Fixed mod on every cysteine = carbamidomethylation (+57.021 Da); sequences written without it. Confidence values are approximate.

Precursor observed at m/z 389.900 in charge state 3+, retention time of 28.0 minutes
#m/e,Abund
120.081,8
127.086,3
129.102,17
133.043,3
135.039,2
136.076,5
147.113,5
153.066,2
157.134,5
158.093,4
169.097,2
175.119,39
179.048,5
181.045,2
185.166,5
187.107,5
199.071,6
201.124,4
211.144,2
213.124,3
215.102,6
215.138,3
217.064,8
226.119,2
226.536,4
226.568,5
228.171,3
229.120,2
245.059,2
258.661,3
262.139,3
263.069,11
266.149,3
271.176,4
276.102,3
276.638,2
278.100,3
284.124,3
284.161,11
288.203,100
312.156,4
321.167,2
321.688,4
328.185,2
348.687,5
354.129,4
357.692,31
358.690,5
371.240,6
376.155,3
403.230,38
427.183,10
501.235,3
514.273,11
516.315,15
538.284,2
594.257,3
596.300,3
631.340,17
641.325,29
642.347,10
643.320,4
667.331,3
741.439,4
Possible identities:
* VDVIVKGPGAGR, 0.90
Modified residues: none
Formula: C51H90N16O15
Calculated monoisotopic mass: 1166.6772 Da
Cleavages seen: 5 of 11
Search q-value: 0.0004
Neutral mass: 1166.678 Da
Peak annotations: 158.093 = y1-NH3 | 175.119 = y1 | 187.107 = a2 | 215.102 = b2 | 321.688 = y7 2+ | 514.273 = y6 | 741.439 = y8

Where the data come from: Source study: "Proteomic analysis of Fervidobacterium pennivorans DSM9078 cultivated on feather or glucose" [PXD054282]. The sample was prepared from Fervidobacterium pennivorans DSM 9078. Sample conditions: strain: DSM 9078; genome: CP003260. Digestion of the proteins employed trypsin. Which instrument? Orbitrap Exploris 480.